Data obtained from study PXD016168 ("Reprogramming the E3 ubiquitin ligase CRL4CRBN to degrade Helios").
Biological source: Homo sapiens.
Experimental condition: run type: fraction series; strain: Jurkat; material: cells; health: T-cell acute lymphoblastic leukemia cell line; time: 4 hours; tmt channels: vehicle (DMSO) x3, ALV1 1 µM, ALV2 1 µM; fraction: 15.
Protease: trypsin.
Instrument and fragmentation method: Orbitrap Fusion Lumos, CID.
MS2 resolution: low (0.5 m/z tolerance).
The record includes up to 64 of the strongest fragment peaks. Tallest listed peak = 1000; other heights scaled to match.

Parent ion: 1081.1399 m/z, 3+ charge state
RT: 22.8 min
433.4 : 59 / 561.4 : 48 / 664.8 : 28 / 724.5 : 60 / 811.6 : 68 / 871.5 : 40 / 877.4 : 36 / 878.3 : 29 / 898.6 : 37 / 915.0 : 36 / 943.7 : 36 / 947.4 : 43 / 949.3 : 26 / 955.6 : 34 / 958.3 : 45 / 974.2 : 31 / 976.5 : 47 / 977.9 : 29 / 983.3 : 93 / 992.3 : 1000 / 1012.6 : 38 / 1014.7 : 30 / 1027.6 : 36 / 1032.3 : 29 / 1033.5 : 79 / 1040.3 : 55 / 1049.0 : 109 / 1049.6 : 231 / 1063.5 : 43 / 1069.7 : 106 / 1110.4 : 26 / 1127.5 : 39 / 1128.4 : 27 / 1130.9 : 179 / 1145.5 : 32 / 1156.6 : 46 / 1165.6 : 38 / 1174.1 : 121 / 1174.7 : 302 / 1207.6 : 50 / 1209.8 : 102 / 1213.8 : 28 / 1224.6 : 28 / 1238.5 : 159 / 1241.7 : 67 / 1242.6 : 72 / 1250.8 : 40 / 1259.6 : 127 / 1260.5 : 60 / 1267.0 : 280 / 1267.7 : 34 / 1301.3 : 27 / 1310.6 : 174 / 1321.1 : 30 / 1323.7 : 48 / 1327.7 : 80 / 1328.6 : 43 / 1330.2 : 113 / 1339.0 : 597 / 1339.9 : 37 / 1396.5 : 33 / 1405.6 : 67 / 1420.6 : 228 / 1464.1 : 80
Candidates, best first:
1. SGGNSYGSGGASYNPGSHGGYGGGSGGGSSYQGK(+229.16) | 0.99
PTMs: a TMT 6/10/11-plex tag on K34 | Molecular formula: C131[13C]4H194N41[15N]O52 | Monoisotopic mass: 3240.3932 Da | Precursor mass error: +1.4 ppm | Explained intensity: 70% | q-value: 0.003 | Measured neutral mass: 3240.398 Da
Matched peaks:
433.4  y2
561.4  y3
724.5  y4
811.6  y5
898.6  y6
955.6  y7
1012.6  y8
1069.7  y9
1156.6  y10
1213.8  y11
1327.7  y13
871.5  y17++
915.0  y18++
943.7  y19++
992.3  y20++
1049.0  y21++
1130.9  y22++
1174.1  y23++
1209.8  y24++
1238.5  y25++
1267.0  y26++
1339.0  y28++
1420.6  y29++
1464.1  y30++
1145.5  b13
983.3  y20-H2O++
877.4  b11-H2O
1127.5  b13-H2O
1242.6  b14-NH3
1259.6  b14 or b30++
1310.6  y27++ or y13-NH3
1128.4  b13-H2O iso1